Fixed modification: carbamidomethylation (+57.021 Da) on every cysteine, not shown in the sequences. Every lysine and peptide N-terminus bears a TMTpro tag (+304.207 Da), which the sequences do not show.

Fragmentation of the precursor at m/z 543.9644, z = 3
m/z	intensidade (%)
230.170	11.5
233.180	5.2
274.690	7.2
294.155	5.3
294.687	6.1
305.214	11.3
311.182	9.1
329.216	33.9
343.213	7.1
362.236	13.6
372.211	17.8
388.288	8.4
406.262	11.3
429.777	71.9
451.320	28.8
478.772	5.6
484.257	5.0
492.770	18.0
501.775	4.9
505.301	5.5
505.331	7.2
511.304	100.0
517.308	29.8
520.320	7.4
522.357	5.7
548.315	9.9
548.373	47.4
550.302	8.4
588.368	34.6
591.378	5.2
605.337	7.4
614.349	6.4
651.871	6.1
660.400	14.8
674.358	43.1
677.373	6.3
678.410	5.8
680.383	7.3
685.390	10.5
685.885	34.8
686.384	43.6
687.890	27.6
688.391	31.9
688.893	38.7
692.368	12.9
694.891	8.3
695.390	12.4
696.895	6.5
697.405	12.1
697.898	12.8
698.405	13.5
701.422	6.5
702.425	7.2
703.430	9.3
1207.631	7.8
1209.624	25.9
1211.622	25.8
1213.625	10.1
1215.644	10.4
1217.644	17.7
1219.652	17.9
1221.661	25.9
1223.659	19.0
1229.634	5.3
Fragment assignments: [(451.320, "y1"), (548.373, "y2"), (274.690, "y2(2+)"), (429.777, "y5(2+)"), (362.236, "b1"), (548.315, "b2"), (605.337, "b3"), (674.358, "b4-H3PO4"), (492.770, "b7-H3PO4(2+)"), (520.320, "a2"), (511.304, "precursor-H3PO4(3+)"), (311.182, "internal PGR"), (305.214, "whole tag")]
Putative IDs:
* GWGS[+79.9663]PGRPK | 99%
Formula: C58[13C]14H115N16[15N]4O20P
Calculated mass: 1628.8685 Da
Share of listed intensity explained: 34%
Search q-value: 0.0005
Source protein: Zinc finger SWIM domain-containing protein 8 (ZSWIM8, A7E2V4)
Observed mass: 1628.871 Da

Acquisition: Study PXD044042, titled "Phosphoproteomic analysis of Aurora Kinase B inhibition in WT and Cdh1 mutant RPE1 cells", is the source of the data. Sample source (organism): Homo sapiens. Sample conditions: strain: RPE1; material: cells; tmt mix: wild type and Cdh1 mutant, barasertib and untreated. Digestion was done with trypsin. Mass spectrometer: Orbitrap Eclipse. Fragmentation method: HCD.